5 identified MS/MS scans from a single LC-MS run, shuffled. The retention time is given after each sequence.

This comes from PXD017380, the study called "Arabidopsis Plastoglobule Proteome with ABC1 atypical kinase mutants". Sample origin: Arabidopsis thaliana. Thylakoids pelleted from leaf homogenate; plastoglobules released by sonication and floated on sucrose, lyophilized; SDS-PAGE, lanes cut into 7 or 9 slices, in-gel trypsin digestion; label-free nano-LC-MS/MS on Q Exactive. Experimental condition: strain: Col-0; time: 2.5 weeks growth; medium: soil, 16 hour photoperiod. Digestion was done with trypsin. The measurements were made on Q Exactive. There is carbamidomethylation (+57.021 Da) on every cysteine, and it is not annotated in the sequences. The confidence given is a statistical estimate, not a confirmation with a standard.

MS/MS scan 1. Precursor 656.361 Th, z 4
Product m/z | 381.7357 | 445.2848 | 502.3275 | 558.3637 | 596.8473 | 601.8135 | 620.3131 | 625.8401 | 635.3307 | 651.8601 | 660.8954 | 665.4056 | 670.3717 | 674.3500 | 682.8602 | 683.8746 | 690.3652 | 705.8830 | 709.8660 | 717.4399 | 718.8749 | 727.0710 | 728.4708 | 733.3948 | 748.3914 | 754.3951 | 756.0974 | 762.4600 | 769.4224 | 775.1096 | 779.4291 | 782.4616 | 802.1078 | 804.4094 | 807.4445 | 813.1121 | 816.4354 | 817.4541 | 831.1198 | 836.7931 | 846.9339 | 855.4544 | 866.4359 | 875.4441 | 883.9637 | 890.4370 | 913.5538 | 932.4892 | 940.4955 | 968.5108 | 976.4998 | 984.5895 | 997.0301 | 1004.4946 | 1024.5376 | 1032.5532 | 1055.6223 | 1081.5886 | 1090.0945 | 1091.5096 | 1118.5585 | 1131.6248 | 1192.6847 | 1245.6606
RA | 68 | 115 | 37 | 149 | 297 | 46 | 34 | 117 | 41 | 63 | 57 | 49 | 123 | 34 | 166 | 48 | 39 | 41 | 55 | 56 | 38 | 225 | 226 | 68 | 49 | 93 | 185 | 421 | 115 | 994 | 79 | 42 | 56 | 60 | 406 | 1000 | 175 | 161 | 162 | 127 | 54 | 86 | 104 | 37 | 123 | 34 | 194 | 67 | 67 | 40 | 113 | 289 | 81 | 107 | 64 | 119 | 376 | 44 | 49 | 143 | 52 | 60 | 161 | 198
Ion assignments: 445.2848 y4, 558.3637 y5 +L, 728.4708 y7 +GL, 913.5538 y9 +NA, 984.5895 y10 +A, 1055.6223 y11 +A, 1192.6847 y12 +H, 596.8473 y12(2+), 660.8954 y13(2+) +K, 717.4399 y14(2+) +L, 727.0710 y20(3+), 756.0974 y21(3+) +S, 775.1096 y22(3+) +G, 813.1121 y23(3+) +N, 836.7931 y24(3+) +A, 855.4544 b17(2+), 976.4998 b20(2+) +NAG, 846.9339 b17-17(2+), 1024.5376 b21-17(2+), 651.8601 parent-18(4+)
Best match: GGANGSLRFEAELKHAANAGLLNALK
Estimated confidence: secure
RT (min): 36.1

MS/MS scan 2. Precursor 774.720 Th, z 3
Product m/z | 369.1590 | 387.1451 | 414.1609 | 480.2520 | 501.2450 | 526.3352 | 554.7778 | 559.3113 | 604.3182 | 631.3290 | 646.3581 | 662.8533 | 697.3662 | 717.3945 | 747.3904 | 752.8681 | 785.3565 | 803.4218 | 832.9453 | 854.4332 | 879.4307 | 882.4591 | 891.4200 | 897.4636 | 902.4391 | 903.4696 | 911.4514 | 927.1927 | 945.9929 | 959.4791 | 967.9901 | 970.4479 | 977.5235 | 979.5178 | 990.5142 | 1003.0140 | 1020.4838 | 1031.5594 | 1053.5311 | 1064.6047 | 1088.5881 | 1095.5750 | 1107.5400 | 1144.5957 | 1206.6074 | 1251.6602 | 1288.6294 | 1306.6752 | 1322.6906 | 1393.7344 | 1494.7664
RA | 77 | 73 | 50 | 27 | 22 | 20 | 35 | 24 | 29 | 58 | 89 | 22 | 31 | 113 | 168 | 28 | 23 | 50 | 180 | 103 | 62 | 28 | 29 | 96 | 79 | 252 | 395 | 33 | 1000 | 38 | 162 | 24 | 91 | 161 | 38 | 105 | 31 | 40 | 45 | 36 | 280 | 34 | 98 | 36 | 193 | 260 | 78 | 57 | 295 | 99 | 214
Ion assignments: 559.3113 y5, 646.3581 y6 +S, 717.3945 y7 +A, 903.4696 y8 +W, 1031.5594 y9 +K, 1088.5881 y10 +G, 1251.6602 y11 +Y, 1322.6906 y12 +A, 1393.7344 y13 +A, 697.3662 y13(2+), 1494.7664 y14 +T, 832.9453 y16(2+) +GL, 897.4636 y17(2+) +E, 945.9929 y18(2+) +P, 1003.0140 y19(2+) +N, 1053.5311 y20(2+) +T, 414.1609 b4-18
Best match: TDTNPEGLTAAYGKWASEIAAR
Estimated confidence: secure
RT (min): 38.5

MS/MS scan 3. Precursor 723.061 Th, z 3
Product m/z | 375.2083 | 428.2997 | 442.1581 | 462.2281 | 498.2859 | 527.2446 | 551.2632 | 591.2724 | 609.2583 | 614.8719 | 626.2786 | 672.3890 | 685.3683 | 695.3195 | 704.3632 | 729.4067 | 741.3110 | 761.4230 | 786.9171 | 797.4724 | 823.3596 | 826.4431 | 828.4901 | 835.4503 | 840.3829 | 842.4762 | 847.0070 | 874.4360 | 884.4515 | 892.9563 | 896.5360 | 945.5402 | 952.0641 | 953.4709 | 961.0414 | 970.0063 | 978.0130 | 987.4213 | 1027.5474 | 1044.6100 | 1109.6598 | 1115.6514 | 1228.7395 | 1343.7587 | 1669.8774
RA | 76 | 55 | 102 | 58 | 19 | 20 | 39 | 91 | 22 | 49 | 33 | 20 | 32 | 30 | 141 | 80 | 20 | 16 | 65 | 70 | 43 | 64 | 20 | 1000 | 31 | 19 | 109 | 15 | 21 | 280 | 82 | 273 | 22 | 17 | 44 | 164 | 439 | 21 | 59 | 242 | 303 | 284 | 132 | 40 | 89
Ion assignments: 462.2281 y4, 591.2724 y5 +E, 704.3632 y6 +I, 945.5402 y8 +LK, 1044.6100 y9 +V, 1115.6514 y10 +A, 1228.7395 y11 +L, 614.8719 y11(2+), 1343.7587 y12 +D, 672.3890 y12(2+), 729.4067 y13(2+) +N, 786.9171 y14(2+) +D, 1669.8774 y15 +P, 835.4503 y15(2+), 892.9563 y16(2+) +D, 978.0130 y18(2+) +GL, 1027.5474 y19(2+) +V, 685.3683 y19(3+), 498.2859 b5, 826.4431 y15-18(2+), 884.4515 y16-17(2+), 442.1581 internal DPDN, 626.2786 internal PDNDLA
Best match: IVGLDPDNDLAVLKIETEGR
Estimated confidence: secure
RT (min): 39.0

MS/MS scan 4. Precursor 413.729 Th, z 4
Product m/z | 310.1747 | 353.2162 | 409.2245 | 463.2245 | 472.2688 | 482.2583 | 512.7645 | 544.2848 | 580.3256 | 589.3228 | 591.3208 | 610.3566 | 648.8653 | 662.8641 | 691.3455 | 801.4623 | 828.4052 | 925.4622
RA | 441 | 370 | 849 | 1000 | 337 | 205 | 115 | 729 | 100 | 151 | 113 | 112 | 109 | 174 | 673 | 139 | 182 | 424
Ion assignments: 310.1747 y2 +YK, 544.2848 y4 +SF, 691.3455 y5 +F, 828.4052 y6 +H, 925.4622 y7 +P, 463.2245 y7(2+), 512.7645 y8(2+) +V, 353.2162 b3-18, 482.2583 b4-18, 610.3566 b5-18, 472.2688 b8-18(2+), 589.3228 b10-18(2+), 662.8641 b11-18(2+), 409.2245 parent-18(4+)
Best match: EKIEKVPHFSFYK
Estimated confidence: secure
RT (min): 28.4

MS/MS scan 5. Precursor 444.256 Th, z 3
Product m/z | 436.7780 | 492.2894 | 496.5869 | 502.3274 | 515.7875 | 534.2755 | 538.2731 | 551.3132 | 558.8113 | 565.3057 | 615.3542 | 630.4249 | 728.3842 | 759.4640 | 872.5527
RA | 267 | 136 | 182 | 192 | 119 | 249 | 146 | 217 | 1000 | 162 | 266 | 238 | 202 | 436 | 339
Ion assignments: 502.3274 y4, 630.4249 y5 +K, 759.4640 y6 +E, 872.5527 y7 +L, 436.7780 y7(2+), 558.8113 y9(2+) +DE, 615.3542 y10(2+) +I, 492.2894 y8-18(2+)
Best match: TIDELEKILEK
Estimated confidence: secure
RT (min): 36.2